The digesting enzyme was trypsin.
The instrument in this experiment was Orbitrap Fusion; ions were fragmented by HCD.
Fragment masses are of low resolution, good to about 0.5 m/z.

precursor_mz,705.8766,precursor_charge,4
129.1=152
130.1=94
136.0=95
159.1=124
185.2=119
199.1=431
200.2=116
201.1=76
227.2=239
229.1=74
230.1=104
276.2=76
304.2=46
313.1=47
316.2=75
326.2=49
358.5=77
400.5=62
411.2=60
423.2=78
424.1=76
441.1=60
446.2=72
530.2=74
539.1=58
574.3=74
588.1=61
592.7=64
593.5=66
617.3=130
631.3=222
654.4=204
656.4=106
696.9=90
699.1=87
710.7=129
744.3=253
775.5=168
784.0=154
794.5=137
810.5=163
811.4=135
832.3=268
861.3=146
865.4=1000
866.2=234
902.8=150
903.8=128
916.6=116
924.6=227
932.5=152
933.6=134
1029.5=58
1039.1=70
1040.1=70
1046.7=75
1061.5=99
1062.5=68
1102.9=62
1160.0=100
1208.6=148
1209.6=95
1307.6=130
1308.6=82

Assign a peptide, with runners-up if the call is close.
1. KAM[+15.9949]VQGITQNNAQIVFEALMSNLRK, probability 0.99

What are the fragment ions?
y1-H2O at 129.1; b6++ at 316.2; b8++ at 423.2; b4 at 446.2; y4 at 530.2; b5 at 574.3; y5 at 617.3; b6 at 631.3; y11++ at 654.4; y12++ at 710.7; b7 at 744.3; y14++ at 810.5; y7 at 861.3; y16++ at 924.6; y8 at 932.5; y18++ at 1039.1; y9 at 1061.5; y9 isotope at 1062.5; y10 at 1208.6; y10 isotope at 1209.6; y11 at 1307.6; y11 isotope at 1308.6

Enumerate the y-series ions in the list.
y4, y5, y7, y8, y9, y10, y11, y12, y14, y16 and y18.

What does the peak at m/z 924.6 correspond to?
The identity of the m/z 924.6 peak is y16++: the last 16 residues (NNAQIVFEALMSNLRK), charge 2+.